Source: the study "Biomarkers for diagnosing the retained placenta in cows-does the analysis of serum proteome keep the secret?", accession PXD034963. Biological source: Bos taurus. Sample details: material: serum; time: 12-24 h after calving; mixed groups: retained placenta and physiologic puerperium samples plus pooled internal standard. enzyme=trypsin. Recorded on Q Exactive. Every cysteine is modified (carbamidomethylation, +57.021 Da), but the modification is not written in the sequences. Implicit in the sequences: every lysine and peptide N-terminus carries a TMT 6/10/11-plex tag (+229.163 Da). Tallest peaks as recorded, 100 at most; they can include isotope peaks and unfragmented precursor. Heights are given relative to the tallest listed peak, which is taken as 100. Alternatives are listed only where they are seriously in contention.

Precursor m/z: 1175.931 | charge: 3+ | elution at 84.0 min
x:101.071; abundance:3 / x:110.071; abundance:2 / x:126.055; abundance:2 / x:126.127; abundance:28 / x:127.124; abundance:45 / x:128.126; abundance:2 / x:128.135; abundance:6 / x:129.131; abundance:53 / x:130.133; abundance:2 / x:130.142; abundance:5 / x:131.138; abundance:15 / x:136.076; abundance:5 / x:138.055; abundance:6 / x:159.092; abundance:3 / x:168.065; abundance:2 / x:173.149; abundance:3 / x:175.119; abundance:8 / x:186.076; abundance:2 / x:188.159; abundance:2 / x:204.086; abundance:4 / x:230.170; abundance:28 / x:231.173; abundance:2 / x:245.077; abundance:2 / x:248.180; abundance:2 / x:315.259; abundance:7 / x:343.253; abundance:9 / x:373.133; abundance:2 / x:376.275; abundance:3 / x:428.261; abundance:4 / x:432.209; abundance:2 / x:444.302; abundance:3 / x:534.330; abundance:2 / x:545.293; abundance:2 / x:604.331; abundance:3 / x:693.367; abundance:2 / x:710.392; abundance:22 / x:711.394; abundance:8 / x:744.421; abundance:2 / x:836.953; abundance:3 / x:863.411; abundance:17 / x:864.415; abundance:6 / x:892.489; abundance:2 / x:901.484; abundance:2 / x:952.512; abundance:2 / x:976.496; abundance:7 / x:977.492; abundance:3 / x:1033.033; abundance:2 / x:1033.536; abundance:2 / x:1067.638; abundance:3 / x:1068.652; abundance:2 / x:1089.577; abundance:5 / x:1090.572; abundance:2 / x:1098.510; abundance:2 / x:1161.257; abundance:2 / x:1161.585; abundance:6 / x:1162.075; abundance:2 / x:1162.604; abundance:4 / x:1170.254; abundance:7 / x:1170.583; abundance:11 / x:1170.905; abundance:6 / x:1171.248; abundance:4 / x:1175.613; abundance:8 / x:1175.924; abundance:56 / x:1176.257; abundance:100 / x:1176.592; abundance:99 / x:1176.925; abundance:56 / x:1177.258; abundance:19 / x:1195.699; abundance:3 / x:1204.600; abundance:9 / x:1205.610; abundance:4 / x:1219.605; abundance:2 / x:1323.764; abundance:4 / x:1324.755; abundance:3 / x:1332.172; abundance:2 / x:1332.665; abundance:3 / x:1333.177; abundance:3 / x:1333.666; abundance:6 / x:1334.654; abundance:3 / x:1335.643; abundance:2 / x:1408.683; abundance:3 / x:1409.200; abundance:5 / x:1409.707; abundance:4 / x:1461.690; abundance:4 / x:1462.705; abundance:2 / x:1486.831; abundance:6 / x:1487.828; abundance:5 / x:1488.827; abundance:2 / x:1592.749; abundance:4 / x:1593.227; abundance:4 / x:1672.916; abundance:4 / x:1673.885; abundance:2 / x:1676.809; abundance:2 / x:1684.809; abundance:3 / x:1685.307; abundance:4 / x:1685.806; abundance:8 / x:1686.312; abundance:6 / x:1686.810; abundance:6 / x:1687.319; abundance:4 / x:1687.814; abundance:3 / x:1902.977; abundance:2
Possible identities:
1) ITCSGDLLDEQYTQWYQQKPGQGPVR (0.99)
Modified residues: only the fixed ones
Intensity explained: 83%
Bonds covered: 16 of 25
Protein match: Ig-like domain-containing protein (A0AAA9SGJ8)
Location: 20-45
Organism: Bos taurus
Peak labels: 101.071 = Imm-Q; 126.127 = reporter; 127.124 = reporter; 128.126 = reporter; 128.135 = reporter; 129.131 = reporter; 130.133 = reporter; 130.142 = reporter; 131.138 = reporter; 136.076 = Imm-Y; 159.092 = Imm-W; 175.119 = y(1); 230.170 = whole tag; 231.173 = whole tag 13C; 245.077 = internal DE; 315.259 = a(1); 343.253 = b(1); 373.133 = internal DEQ; 428.261 = y(4); 444.302 = b(2); 534.330 = y(8) 2+; 604.331 = b(3); 693.367 = y(7)-NH3; 710.392 = y(7); 711.394 = y(7) 13C; 836.953 = y(12) 2+; 863.411 = b(6); 864.415 = b(6) 13C; 892.489 = y(13)-NH3 2+; 976.496 = b(7); 977.492 = b(7) 13C; 1033.033 = y(15) 2+; 1033.536 = y(15) 2+ 13C; 1067.638 = y(8); 1089.577 = b(8); 1090.572 = b(8) 13C; 1161.585 = y(17) 2+; 1170.254 = precursor-NH3 3+; 1170.583 = precursor-NH3 3+ 13C; 1175.924 = precursor 3+; 1176.257 = precursor 3+ 13C; 1176.592 = precursor 3+ 13C2; 1176.925 = precursor 3+ 13C3; 1195.699 = y(9); 1204.600 = b(9); 1205.610 = b(9) 13C; 1323.764 = y(10); 1324.755 = y(10) 13C; 1332.172 = y(20) 2+; 1332.665 = y(20) 2+ 13C; 1333.177 = y(20) 2+ 13C2; 1408.683 = b(19) 2+; 1409.200 = y(22)-H2O 2+; 1409.707 = y(22)-H2O 2+ 13C; 1461.690 = b(11); 1462.705 = b(11) 13C; 1486.831 = y(11); 1487.828 = y(11) 13C; 1488.827 = y(11) 13C2; 1672.916 = y(12)